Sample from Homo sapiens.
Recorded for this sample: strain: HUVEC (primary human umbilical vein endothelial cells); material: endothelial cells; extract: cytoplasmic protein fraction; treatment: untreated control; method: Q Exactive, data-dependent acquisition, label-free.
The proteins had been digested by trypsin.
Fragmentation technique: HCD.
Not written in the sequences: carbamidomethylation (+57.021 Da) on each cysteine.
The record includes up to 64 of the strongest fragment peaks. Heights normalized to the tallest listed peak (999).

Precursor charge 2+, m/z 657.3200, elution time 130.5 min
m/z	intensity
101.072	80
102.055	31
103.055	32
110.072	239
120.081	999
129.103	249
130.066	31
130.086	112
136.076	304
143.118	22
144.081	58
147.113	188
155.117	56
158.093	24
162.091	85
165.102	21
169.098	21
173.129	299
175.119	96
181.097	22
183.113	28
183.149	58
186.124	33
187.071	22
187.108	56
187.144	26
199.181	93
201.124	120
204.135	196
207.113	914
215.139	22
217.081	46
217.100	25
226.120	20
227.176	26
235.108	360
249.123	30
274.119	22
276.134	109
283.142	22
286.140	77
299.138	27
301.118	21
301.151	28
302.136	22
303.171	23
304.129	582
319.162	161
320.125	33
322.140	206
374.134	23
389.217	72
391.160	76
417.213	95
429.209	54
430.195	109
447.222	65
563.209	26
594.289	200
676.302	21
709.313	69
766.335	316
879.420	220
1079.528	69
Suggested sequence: SFSIIGDFQN(+0.98)GK
Match probability: 0.99
Modified residues: deamidation on N10 | Molecular formula: C59H88N14O20 | Theoretical neutral mass: 1312.6299 Da | Error: -3.4 ppm | Matched intensity: 80% | Backbone bonds with an ion: 10 of 11 | Measured neutral mass: 1312.625 Da
Annotation:
101.072	80	imm Q
102.055	31	unknown
103.055	32	unknown
110.072	239	unknown
120.081	999	imm F
129.103	249	y1-H2O
130.066	31	unknown
130.086	112	y1-NH3
136.076	304	unknown
143.118	22	unknown
144.081	58	unknown
147.113	188	y1
155.117	56	unknown
158.093	24	unknown
162.091	85	unknown
165.102	21	unknown
169.098	21	unknown
173.129	299	internal SI-CO
175.119	96	unknown
181.097	22	unknown
183.113	28	internal SI-H2O
183.149	58	unknown
186.124	33	y2-H2O
187.071	22	unknown
187.108	56	y2-NH3
187.144	26	unknown
199.181	93	internal II-CO
201.124	120	internal SI
204.135	196	y2
207.113	914	a2
215.139	22	unknown
217.081	46	unknown
217.100	25	b2-H2O
226.120	20	unknown
227.176	26	internal II
235.108	360	b2
249.123	30	unknown
274.119	22	unknown
276.134	109	internal FQ
283.142	22	unknown
286.140	77	internal IGD
299.138	27	unknown
301.118	21	unknown
301.151	28	y3-H2O
302.136	22	y3-NH3
303.171	23	unknown
304.129	582	b3-H2O
319.162	161	y3
320.125	33	internal GDF
322.140	206	b3
374.134	23	unknown
389.217	72	unknown
391.160	76	internal DFQ
417.213	95	b4-H2O
429.209	54	y4-H2O
430.195	109	y4-NH3
447.222	65	y4
563.209	26	unknown
594.289	200	y5
676.302	21	unknown
709.313	69	y6
766.335	316	y7
879.420	220	y8
1079.528	69	y10